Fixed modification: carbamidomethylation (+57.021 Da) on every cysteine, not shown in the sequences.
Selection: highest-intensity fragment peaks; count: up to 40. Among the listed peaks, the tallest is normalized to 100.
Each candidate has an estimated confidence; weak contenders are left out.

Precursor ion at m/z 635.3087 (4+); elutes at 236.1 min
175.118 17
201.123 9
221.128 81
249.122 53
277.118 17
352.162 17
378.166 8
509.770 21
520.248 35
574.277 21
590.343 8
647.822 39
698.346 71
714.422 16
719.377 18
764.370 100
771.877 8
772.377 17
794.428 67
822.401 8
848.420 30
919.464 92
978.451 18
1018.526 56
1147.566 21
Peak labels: 175.118 = y_1 | 590.343 = y_4 | 719.377 = y_5 | 848.420 = y_6 | 919.464 = y_7 | 1018.526 = y_8 | 509.770 = y_8++ | 1147.566 = y_9 | 647.822 = y_10++ | 698.346 = y_11++ | 771.877 = y_12++ | 822.401 = y_13++ | 352.162 = b_3 | 520.248 = b_5 | 764.370 = b_7 | 978.451 = b_9-H2O | 221.128 = internal TF-CO | 249.122 = internal TF | 277.118 = internal FE | 378.166 = internal TFE
Best hit: VDHPAPFMTFTFEVAEEWKTR - 99%
Molecular formula: C118H168N28O33S; Calculated mass: 2537.2049 Da; Mass error: +0.3 ppm; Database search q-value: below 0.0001; Species: Pseudomonas putida; Stretches of unproven order: V1-H3, P4-A5, P6-F7, W18-T20

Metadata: The biological material was derived from Pseudomonas putida KT2440. Sample conditions: strain: PaW85 (KT2440 isogenic); material: whole cells; genotype: rluA deletion; medium: M9 glucose + casamino acids; time: mid-log phase. The proteins underwent trypsin digestion. Which instrument? LTQ Orbitrap XL.